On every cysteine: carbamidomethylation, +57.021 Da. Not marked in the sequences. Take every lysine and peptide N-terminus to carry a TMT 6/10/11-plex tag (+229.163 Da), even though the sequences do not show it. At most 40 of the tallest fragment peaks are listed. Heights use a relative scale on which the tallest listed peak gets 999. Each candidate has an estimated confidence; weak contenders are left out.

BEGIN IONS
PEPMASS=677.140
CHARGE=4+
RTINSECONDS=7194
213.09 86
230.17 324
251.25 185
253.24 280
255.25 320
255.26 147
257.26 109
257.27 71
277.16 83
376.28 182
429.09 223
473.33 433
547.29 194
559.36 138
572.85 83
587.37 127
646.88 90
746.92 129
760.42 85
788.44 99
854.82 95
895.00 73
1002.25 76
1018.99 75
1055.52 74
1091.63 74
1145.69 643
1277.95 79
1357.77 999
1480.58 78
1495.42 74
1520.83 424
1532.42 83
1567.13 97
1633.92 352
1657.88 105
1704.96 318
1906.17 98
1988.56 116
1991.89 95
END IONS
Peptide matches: {"TTDIQKPDYLATVDVNPK": "very strong, 99%"}
Modifications: only the fixed ones | Molecular formula: C113[13C]12H204N25[15N]3O37 | Monoisotopic mass: 2704.5256 Da | Matched intensity: 56% | Bonds covered: 10 of 17
Peak labels: PD internal = 213.09, whole tag = 230.17, y1 = 376.28, y2 = 473.33, b3 = 547.29, y3 = 587.37, b5 = 788.44, b6 = 1145.69, b8 = 1357.77, b9 = 1520.83, b10 = 1633.92, b11 = 1704.96

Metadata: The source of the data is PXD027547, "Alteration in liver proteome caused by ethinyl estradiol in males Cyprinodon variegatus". Source species: Cyprinodon variegatus. Sample details: run type: fraction series; material: liver; sex: male; TMT mix: 5 ethinyl estradiol 100 ng/L pools and 5 solvent control (DMSO) pools; time: 7 days exposure. Protease used: trypsin. Spectra from LTQ Orbitrap Elite.